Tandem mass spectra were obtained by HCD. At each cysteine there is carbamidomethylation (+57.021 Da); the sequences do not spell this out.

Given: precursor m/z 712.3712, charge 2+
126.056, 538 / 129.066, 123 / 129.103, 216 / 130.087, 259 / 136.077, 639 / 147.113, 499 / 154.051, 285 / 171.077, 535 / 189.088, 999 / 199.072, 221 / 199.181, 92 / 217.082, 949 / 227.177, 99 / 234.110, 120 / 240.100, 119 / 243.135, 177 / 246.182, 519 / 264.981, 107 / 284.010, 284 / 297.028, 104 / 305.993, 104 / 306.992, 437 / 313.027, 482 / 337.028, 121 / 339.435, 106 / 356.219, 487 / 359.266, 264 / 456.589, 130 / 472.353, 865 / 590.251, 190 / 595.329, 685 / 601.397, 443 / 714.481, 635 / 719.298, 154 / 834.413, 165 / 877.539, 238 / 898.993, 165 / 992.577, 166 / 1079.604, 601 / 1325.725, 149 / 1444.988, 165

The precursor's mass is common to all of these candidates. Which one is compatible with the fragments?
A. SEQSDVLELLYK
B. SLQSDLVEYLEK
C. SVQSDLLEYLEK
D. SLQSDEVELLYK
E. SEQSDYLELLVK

Best fit: E
Counting the matched b and y ions gives 5 for A, 1 for B, 1 for C, 1 for D and 10 for E.

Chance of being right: 99%
Interpreted peaks: y1 = 147.113, y2 = 246.182, y3 = 359.266, y4 = 472.353, y5 = 601.397, y6 = 714.481, y7 = 877.539, y8 = 992.577, y9 = 1079.604, b2 = 217.082, y1-18 = 129.103, y1-17 = 130.087, y10-18^2 = 595.329, b2-18 = 199.072, a2 = 189.088, int(LL-28) = 199.181, int(LL) = 227.177, int(LE) = 243.135, int(LEL) = 356.219, imm Y = 136.077